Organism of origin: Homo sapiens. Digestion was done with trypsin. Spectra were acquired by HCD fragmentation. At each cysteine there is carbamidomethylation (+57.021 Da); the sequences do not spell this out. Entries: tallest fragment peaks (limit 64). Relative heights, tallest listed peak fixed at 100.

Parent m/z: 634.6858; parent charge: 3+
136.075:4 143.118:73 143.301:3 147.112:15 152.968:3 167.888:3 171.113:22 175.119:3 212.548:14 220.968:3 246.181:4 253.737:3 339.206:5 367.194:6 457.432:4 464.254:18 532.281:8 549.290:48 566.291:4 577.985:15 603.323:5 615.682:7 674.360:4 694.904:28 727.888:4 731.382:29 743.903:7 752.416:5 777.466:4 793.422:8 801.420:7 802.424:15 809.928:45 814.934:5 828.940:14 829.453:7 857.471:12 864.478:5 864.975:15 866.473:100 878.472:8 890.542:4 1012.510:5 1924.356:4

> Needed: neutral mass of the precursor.
The value is 1901.036 Da, the product of (m/z − 1.00728) and 3.

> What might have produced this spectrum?
#1 GLLDDLRNDLDRLFVK (99%)

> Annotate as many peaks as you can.
a2 143.118, y1 147.112, b2 171.113, y2 246.181, y14+++ 577.985, y15+++ 615.682, y11++ 694.904, y12-NH3++ 743.903, y12++ 752.416, y6 777.466, y13-NH3++ 801.420, y13++ 809.928, b14++ 828.940, y14-H2O++ 857.471, y14++ 866.473, b15++ 878.472, y7 890.542, b9 1012.510